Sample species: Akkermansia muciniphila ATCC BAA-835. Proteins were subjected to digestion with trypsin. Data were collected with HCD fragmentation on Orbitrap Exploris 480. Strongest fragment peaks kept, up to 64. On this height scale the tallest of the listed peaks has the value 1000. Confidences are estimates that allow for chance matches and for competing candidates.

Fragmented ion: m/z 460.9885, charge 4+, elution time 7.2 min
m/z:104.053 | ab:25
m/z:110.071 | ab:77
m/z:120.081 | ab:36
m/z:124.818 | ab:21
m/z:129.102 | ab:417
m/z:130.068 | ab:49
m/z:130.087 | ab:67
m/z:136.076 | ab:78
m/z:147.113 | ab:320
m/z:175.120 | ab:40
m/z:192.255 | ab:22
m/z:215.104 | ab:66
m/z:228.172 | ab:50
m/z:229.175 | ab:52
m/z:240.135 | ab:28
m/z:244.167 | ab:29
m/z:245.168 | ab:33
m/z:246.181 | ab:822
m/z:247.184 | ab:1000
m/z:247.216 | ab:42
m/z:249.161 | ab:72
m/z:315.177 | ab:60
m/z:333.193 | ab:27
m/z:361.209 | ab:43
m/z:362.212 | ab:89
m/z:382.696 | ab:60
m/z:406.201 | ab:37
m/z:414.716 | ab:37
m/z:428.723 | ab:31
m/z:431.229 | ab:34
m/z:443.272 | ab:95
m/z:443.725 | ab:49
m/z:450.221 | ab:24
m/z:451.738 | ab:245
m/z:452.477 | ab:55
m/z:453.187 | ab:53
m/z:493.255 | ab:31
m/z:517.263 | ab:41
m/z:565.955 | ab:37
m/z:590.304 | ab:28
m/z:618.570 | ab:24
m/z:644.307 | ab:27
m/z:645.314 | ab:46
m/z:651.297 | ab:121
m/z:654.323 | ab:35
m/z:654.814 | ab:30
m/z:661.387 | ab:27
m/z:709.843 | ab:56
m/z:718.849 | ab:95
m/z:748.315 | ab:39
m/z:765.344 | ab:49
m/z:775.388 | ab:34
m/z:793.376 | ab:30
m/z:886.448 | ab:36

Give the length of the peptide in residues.
It contains 17 residues.

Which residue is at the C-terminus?
K, that is, lysine.

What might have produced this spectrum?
{"KYIEQGHVGGKGSESHK": "99%"}

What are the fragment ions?
110.071: Imm-H, 129.102: y1-H2O, 130.087: y1-NH3, 136.076: Imm-Y, 147.113: y1, 406.201: y8-H2O 2+, 428.723: b7 2+, 443.725: y9 2+, 493.255: y10 2+, 517.263: y15 3+, 590.304: y12 2+, 644.307: y6, 645.314: b5-NH3, 654.323: y13 2+, 709.843: y14-H2O 2+, 718.849: y14 2+, 775.388: y15 2+, 886.448: y9

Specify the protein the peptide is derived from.
Putative K(+)-stimulated pyrophosphate-energized sodium pump (hppA, B2ULG2), residues 682 to 698.